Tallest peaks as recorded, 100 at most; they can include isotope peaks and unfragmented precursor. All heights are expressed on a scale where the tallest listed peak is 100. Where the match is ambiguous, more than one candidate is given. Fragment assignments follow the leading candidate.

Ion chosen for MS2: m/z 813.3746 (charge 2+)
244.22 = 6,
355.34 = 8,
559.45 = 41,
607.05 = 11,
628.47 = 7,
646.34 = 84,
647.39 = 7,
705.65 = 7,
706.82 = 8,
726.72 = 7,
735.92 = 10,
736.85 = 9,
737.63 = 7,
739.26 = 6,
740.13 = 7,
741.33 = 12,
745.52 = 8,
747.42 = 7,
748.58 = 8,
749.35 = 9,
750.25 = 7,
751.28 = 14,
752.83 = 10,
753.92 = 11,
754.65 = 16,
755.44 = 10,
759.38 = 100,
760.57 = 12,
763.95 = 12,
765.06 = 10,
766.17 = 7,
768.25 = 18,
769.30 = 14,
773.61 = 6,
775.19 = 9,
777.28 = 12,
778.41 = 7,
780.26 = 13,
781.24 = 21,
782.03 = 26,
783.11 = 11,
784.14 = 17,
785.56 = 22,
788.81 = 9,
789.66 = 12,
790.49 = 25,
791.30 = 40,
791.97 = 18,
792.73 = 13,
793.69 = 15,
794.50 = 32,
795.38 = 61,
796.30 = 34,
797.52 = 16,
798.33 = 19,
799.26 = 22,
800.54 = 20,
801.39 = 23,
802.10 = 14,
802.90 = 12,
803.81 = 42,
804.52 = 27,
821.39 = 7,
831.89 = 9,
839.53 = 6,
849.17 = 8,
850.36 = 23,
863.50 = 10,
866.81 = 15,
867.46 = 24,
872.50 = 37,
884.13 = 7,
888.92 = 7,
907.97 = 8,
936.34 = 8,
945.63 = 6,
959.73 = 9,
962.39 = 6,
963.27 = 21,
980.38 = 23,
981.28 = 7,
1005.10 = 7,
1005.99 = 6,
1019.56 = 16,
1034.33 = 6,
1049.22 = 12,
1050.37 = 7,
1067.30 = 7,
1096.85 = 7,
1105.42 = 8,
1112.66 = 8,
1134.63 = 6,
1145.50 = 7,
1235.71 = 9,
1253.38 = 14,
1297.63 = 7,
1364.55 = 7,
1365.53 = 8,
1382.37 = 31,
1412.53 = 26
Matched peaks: 244.22 is y_2, 559.45 is y_5, 646.34 is y_6, 759.38 is y_7, 872.50 is y_8, 1019.56 is y_9, 1134.63 is y_10, 1297.63 is y_11, 1412.53 is y_12, 706.82 is y_12²⁺, 763.95 is y_13²⁺, 607.05 is b_5, 867.46 is b_7, 980.38 is b_8, 1067.30 is b_9, 1253.38 is b_11, 1382.37 is b_12, 355.34 is y_3-H2O, 741.33 is y_7-H2O, 850.36 is b_7-NH3, 962.39 is b_8-H2O, 1364.55 is b_12-H2O, 1365.53 is b_12-NH3, 804.52 is p-H2O²⁺, 647.39 is y_6 13C, 760.57 is y_7 13C, 981.28 is b_8 13C
Interpretation: VNDM[+31.9898]DFILSGEEPK
How sure: fairly confident, 90%
Error: +3.4 ppm; Explained intensity: 37%; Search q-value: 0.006; Organism: Magallana gigas; Order taken from the database: G10-E11, P13-K14

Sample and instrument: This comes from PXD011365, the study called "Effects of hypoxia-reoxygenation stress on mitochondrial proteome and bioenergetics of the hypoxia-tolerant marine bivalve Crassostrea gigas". The sample analysed here came from Magallana gigas. The sample: material: gill mitochondria. Peptides were produced with trypsin as the protease. Fragmentation by CID. Fragment m/z values are accurate only to about 0.5.